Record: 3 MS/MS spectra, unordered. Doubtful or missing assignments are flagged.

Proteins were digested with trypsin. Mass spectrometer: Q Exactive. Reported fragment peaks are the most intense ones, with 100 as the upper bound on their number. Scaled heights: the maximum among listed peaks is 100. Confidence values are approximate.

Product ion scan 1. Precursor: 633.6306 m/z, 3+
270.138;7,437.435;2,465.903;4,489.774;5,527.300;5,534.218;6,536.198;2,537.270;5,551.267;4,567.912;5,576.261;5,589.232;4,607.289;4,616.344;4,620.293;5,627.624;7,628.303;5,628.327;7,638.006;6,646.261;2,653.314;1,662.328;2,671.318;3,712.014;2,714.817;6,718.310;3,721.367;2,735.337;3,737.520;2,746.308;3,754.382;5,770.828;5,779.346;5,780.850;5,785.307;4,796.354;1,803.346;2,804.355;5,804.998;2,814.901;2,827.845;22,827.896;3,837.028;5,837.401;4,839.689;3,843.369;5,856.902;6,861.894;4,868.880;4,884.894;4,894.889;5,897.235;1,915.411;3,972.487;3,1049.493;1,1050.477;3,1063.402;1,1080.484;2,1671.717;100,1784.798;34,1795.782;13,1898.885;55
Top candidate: no reliable match
Neutral mass: 1897.870 Da

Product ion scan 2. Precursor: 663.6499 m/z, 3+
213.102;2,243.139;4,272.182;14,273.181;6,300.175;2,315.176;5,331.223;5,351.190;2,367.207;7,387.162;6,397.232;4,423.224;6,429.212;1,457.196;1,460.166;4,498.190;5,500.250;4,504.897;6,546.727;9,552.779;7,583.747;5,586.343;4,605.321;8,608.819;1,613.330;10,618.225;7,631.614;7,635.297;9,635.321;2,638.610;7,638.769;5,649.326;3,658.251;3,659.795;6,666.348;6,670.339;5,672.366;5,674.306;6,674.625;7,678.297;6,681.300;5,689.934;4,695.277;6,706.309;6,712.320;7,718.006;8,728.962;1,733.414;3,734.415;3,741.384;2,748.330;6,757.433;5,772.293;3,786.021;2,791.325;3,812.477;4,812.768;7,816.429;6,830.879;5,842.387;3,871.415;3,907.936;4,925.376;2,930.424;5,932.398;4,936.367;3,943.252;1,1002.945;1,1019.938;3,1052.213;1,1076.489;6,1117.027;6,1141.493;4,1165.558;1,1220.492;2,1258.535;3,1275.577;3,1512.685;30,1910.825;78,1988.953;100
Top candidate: [-17.0265]-QC[+57.0215]EKENLGWQKLESEK [45%]
Neutral mass: 1987.928 Da
Peak labels: 367.207 y6^2+, 552.779 y9^2+, 605.321 y5, 658.251 b5, 666.348 y11^2+, 733.414 y6, 772.293 b6, 925.376 b8-NH3
Likely interfering peptide: IWAELQPDADPHGRDEEGGASTSGR (4+, m/z 663.56): 500.250 b4, 613.330 b5, 1512.685 y15, 1910.825 y19

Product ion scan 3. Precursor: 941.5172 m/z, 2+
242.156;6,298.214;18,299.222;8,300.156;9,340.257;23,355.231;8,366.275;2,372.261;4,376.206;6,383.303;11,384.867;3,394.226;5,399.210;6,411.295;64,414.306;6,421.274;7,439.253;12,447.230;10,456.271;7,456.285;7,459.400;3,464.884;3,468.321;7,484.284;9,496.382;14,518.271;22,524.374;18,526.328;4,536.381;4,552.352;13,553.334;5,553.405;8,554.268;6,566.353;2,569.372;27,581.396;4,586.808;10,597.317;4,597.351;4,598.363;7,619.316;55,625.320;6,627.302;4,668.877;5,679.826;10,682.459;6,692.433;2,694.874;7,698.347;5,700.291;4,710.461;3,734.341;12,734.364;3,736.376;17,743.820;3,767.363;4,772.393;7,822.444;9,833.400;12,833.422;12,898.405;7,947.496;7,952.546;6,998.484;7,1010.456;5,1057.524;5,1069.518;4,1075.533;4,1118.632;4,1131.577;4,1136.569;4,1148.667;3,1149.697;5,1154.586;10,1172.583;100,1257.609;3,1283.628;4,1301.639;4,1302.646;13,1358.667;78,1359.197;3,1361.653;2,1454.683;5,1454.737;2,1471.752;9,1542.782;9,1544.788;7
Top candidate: none found
Neutral mass: 1881.020 Da